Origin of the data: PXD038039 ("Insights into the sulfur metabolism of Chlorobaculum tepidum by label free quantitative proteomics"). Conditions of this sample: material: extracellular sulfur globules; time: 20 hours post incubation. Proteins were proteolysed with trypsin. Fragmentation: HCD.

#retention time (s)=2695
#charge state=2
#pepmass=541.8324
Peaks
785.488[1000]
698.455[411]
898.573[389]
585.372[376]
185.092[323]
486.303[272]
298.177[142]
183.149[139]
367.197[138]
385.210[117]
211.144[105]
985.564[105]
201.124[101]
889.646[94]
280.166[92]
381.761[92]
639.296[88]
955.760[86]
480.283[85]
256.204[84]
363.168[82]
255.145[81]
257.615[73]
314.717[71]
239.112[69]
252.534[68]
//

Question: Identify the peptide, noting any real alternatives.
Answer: SPLSLVLTPR (confident)

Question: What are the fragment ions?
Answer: y4 (486.303), y5 +V (585.372), y6 +L (698.455), y7 +S (785.488), y8 +L (898.573), b2 +SP (185.092), b3 +L (298.177), b4 +S (385.210), y2-NH3 (255.145), b3-H2O (280.166), b4-H2O (367.197), b5-H2O (480.283), int PL-CO (183.149), int LS (201.124), int PL (211.144)